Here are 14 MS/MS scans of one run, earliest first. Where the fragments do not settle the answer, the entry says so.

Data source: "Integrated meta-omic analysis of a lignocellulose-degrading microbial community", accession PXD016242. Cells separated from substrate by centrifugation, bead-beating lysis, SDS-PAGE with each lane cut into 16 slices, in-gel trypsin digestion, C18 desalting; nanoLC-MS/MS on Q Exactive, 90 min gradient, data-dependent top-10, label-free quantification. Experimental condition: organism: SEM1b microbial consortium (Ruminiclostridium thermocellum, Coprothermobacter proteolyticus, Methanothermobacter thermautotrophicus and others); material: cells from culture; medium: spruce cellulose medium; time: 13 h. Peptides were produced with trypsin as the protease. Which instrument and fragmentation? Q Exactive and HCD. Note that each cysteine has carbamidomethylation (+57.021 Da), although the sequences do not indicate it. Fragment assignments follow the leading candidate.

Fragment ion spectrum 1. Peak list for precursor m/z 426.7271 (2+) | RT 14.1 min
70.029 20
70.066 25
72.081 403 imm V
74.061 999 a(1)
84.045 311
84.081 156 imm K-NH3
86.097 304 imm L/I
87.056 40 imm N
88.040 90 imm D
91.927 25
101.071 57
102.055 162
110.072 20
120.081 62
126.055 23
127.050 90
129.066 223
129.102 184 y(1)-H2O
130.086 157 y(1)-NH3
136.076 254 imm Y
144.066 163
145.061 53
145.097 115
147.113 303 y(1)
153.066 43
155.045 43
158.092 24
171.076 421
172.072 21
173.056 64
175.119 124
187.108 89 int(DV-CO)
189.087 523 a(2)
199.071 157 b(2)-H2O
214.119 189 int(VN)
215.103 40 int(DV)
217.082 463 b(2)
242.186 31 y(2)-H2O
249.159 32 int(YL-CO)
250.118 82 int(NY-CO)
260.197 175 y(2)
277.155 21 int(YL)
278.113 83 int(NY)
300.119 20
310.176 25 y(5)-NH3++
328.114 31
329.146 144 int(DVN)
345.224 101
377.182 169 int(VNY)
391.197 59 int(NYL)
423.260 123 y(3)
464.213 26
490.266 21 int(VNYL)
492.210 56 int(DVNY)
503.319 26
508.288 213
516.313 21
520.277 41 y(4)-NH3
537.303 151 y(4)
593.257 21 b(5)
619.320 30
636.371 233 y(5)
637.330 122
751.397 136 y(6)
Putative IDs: {"TDVNYLK": "99%"}
From protein: Ketoisovalerate oxidoreductase subunit VorA (VOR) (2-oxoisovalerate oxidoreductase alpha chain) (2-oxoisovalerateferredoxin reductase subunit alpha) (COPRO5265_0787, B5Y8N7)

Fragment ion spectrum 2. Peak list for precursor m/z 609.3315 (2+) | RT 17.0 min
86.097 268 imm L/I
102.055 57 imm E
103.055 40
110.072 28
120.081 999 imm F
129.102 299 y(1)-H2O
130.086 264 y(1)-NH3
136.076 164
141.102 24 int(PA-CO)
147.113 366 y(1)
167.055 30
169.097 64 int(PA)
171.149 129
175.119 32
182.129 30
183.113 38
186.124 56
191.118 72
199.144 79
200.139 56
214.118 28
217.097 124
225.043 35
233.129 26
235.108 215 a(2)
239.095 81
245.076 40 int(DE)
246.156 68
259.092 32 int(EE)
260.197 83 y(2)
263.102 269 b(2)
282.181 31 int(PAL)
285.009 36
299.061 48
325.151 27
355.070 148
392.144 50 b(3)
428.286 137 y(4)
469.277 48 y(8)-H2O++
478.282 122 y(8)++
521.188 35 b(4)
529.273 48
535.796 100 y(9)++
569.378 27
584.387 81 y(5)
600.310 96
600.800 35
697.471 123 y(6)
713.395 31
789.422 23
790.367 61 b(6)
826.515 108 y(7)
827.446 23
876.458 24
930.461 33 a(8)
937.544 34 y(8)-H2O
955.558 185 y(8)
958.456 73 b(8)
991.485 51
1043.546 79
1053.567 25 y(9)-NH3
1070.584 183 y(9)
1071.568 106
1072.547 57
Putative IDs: {"FDEELRPALK": "99%"}
From protein: Small ribosomal subunit protein uS9 (rpsI, A3DGC4)

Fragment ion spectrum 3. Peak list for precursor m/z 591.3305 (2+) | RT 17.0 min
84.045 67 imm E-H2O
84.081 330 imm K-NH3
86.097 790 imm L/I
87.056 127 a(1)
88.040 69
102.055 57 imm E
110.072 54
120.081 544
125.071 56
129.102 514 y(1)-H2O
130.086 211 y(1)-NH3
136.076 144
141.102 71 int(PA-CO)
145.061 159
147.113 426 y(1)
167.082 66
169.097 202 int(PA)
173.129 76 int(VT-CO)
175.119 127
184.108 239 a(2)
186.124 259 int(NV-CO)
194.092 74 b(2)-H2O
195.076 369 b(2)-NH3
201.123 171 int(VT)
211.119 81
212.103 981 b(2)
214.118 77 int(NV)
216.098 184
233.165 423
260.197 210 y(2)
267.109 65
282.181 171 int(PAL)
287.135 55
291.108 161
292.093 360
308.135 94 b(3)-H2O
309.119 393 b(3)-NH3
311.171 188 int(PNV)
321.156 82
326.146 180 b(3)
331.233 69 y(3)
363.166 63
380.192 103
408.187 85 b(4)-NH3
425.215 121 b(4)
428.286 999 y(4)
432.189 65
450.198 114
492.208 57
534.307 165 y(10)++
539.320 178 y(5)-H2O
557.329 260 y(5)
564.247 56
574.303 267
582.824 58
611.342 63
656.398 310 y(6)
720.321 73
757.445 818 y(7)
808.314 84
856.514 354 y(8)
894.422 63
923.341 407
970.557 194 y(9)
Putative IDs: {"NPNVTVEPALK": "99%"}
From protein: Rubrerythrin-related protein (COPRO5265_0119, B5Y6U2)

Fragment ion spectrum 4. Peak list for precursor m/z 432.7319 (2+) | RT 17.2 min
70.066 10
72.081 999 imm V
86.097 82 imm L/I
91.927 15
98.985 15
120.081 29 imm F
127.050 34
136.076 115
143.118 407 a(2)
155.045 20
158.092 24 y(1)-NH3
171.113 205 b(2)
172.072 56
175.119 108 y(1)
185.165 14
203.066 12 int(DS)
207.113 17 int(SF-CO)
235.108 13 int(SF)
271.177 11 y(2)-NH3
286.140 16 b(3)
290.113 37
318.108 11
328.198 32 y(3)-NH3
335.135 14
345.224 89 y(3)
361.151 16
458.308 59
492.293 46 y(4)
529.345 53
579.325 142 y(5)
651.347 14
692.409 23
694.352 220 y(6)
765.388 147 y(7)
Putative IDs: {"VADSFGIR": "99%"}
From protein: Binding-protein-dependent transport systems inner membrane component (Cthe_2803, A3DJ73)
Probably mixed in: GNYALGIR, charge 2, m/z 432.24; its peaks: b(2) 172.072, b(3) 335.135, y(4) 458.308, y(5) 529.345, y(6) 692.409

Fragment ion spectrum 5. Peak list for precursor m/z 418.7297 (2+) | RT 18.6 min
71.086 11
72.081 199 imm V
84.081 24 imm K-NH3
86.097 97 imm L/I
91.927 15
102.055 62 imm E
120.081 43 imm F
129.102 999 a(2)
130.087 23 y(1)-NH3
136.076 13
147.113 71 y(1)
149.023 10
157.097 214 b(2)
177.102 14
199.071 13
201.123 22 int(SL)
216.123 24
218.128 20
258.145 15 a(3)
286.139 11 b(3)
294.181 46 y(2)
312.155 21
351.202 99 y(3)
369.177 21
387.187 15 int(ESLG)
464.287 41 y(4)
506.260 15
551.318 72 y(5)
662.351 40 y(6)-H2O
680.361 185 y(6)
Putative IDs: {"GVESLGFK": "99%"}
From protein: Pyruvate:ferredoxin oxidoreductase and related 2-oxoacid:ferredoxin oxidoreductases, gamma subunit (porG, B5Y9E1)

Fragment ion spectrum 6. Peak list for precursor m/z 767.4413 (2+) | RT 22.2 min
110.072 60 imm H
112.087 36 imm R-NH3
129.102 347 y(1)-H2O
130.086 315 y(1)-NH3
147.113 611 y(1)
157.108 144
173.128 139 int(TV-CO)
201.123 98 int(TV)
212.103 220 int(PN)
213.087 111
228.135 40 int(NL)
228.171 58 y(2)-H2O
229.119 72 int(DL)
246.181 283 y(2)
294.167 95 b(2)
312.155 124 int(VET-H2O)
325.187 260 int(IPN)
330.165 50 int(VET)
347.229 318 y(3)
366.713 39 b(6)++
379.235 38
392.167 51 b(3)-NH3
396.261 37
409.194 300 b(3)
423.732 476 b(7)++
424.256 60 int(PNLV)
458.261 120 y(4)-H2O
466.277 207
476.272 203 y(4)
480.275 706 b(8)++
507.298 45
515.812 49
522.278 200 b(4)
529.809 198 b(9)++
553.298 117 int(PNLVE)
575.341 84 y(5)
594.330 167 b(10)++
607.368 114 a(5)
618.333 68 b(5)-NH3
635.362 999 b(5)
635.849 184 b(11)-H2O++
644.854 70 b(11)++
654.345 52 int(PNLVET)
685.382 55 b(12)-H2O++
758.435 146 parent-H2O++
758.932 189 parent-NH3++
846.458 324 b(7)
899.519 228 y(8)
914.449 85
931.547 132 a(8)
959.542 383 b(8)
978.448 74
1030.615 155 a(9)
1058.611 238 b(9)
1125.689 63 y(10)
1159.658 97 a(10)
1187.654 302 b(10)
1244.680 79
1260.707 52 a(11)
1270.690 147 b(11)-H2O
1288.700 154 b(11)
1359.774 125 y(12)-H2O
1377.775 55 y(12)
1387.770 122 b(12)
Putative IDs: {"RHDLIPNLVETVK": "99%"}
From protein: LemA family protein (COPRO5265_0408, B5Y7M7)

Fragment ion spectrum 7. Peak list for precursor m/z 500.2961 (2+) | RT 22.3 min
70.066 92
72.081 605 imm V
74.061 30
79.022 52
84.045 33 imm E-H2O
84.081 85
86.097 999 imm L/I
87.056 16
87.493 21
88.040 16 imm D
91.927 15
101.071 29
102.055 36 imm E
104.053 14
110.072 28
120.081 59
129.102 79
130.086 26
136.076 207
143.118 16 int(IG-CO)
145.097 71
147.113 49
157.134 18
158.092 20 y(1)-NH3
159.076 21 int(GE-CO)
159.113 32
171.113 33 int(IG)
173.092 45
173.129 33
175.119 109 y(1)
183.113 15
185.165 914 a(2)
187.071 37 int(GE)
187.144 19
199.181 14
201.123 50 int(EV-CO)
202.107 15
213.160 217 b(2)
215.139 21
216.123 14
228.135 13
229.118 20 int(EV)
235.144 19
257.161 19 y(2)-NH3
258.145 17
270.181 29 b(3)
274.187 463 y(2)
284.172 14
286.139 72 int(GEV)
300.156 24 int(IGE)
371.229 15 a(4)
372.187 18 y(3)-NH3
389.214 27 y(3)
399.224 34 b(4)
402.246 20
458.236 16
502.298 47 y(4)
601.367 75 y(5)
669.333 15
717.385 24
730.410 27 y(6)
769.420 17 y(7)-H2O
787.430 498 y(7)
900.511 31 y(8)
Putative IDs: {"VIGEVIDVR": "99%"}
From protein: Exosome complex component Csl4 (csl4, A0A842YL74)

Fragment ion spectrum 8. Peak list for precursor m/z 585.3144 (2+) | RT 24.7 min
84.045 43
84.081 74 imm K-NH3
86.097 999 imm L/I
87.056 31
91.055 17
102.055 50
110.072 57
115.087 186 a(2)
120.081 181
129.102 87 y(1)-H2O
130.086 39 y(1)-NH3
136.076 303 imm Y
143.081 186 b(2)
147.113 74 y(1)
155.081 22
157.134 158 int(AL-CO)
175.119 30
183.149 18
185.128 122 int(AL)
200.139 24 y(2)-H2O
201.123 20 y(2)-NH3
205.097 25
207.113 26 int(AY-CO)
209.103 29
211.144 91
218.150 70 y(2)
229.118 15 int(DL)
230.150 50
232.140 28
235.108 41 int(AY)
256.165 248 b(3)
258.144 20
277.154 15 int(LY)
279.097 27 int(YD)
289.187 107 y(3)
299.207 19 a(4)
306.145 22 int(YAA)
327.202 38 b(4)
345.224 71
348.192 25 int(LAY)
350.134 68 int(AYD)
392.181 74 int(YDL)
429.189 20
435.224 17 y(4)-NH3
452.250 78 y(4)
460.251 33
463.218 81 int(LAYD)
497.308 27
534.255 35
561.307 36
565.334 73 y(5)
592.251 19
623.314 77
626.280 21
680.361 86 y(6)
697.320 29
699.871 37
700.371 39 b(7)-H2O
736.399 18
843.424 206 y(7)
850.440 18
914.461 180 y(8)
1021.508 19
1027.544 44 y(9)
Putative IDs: {"AALAYDLYAAK": "99%"}
From protein: Ribose 5-phosphate isomerase B (rpiB, B5Y8G5)

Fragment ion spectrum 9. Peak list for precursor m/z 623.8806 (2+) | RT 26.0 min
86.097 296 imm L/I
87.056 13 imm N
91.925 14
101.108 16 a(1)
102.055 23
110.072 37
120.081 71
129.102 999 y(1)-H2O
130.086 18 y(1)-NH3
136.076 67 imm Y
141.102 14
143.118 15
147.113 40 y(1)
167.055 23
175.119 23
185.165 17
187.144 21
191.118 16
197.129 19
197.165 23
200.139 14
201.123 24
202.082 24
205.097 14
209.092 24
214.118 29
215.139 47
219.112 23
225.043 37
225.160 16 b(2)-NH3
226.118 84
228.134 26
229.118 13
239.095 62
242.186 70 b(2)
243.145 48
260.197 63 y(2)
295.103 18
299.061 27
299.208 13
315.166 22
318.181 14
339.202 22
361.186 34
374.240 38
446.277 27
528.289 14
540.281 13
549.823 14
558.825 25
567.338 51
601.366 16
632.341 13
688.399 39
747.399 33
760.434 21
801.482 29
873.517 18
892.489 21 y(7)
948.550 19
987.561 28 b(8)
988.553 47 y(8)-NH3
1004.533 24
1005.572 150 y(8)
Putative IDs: {"KIIYNNQILK": "60%"}

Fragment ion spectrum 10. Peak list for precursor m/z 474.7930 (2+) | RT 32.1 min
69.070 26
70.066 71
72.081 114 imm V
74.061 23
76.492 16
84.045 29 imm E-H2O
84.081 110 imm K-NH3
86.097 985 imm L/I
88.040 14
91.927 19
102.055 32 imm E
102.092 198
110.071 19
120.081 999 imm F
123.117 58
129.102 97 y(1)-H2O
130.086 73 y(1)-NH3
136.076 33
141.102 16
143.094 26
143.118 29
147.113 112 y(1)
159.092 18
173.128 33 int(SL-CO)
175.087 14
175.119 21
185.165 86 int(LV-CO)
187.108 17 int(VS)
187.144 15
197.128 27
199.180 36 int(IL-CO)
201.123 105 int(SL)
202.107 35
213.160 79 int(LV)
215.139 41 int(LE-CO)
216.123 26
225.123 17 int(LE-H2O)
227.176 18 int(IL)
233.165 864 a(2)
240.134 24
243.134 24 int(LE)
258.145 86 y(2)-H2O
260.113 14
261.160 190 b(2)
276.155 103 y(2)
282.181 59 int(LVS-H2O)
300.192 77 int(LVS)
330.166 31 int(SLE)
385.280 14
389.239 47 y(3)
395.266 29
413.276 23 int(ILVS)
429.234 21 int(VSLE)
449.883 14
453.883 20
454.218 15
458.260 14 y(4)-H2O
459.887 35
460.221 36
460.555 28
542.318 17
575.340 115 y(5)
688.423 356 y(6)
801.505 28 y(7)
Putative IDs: {"FILVSLEK": "90%"}
From protein: Regulatory protein DeoR (Cthe_0938, A3DDZ3)

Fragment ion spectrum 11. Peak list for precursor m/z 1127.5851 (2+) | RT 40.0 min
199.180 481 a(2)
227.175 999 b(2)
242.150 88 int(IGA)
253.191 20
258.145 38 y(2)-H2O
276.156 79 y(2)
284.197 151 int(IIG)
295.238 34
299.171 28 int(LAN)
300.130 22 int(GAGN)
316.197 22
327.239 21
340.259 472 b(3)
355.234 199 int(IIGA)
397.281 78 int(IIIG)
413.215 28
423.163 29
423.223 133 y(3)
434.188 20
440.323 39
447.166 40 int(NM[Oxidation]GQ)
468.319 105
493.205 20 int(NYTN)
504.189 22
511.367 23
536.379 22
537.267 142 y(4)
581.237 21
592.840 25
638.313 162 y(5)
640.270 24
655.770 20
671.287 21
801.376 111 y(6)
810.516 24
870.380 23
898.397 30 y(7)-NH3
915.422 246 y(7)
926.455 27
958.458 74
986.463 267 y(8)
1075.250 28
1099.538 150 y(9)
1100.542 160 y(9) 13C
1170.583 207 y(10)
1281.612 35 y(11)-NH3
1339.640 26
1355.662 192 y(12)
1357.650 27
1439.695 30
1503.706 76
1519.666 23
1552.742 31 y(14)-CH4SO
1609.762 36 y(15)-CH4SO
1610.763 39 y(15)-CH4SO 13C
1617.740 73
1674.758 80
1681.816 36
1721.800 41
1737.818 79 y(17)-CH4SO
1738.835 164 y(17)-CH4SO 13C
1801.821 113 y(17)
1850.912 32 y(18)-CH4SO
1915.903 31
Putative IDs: {"IIIIGAGNM[Oxidation]GQALANYTNFEK": "99%"}
From protein: Redox-sensing transcriptional repressor Rex (rex, A3DGE0)

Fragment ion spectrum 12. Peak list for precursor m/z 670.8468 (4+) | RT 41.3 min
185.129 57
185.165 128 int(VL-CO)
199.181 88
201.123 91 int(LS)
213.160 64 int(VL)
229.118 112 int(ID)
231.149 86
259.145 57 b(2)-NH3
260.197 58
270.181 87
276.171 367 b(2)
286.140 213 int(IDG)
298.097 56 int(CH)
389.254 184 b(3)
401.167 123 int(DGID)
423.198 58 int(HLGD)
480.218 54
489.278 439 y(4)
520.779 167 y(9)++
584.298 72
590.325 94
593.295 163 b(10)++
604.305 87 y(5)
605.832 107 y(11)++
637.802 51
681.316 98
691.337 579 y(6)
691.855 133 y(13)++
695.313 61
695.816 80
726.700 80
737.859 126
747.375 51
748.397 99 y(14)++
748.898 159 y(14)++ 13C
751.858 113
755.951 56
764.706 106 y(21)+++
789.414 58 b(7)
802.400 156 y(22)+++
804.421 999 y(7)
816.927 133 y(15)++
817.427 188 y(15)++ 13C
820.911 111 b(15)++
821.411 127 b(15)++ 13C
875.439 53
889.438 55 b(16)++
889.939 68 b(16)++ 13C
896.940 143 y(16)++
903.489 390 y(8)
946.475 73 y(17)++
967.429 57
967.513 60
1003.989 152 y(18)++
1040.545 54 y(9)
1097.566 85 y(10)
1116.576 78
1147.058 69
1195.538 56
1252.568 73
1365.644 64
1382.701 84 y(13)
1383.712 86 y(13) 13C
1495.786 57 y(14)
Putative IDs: {"FKIDGIDVCHLGDLGHVLSDSQVR": "99%"}
From protein: Zn-dependent hydrolase of the beta-lactamase fold-like protein (Cthe_1933, A3DGS2)

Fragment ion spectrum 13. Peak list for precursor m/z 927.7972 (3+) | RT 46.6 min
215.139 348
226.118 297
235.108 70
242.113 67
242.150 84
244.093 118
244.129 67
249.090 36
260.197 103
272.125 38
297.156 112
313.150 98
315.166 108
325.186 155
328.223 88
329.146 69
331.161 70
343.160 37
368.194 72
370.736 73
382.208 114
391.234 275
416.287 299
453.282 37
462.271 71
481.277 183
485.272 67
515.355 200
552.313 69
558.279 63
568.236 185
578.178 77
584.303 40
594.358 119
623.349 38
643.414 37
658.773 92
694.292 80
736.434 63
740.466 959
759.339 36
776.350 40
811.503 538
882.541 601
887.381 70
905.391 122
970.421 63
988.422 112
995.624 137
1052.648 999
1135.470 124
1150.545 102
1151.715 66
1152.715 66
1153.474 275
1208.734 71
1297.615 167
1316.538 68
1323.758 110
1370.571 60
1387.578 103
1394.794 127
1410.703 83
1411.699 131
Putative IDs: unassigned

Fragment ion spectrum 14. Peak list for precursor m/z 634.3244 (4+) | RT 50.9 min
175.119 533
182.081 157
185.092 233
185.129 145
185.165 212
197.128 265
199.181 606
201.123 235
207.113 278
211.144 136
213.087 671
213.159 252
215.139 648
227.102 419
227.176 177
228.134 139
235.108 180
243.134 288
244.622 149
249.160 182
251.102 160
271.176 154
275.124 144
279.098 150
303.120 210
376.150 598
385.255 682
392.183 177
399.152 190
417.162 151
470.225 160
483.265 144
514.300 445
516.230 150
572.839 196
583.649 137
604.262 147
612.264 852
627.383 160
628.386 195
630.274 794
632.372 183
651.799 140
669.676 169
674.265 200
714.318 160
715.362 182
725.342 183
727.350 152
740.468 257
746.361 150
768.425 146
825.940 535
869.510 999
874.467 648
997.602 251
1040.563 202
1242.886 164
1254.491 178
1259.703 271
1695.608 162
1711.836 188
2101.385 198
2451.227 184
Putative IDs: unknown